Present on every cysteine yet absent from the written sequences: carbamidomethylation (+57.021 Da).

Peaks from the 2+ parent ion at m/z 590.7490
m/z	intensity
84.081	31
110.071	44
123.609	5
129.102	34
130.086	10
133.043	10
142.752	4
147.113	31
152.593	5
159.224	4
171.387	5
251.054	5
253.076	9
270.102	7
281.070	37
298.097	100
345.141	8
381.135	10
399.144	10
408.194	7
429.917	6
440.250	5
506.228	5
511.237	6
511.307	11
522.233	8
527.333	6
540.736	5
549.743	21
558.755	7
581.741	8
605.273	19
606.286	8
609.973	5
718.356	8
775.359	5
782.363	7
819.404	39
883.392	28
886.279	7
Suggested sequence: CHTIM[Oxidation]NCTK
Confidence in the match: secure, 99%
Also possible: n/a
Modified residues: oxidation on M5 | Monoisotopic mass: 1179.4835 Da | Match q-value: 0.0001 | Protein's organism: Mytilus edulis | Order taken from the database: C1-H2, I4-M5, C7-T8
Matched peaks:
  84.081 immonium K-NH3
  110.071 immonium H
  129.102 y1-H2O+
  130.086 y1-NH3+
  133.043 a1+
  147.113 y1+
  270.102 a2+
  298.097 b2+
  381.135 b3-H2O+
  399.144 b3+
  408.194 y3+
  522.233 y4+
  581.741 precursor-H2O++
  605.273 y5-CH4SO+
  718.356 y6-CH4SO+
  819.404 y7-CH4SO+
  883.392 y7+

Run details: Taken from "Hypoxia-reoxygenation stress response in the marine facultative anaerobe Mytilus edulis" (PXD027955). Taxonomy: Mytilus edulis. Conditions of this sample: material: digestive gland mitochondria; extract: phosphoprotein enrichment; treatment: hypoxia-reoxygenation (10 min anoxia, 15 min reoxygenation). The digesting enzyme was trypsin. The peptides were measured on Q Exactive.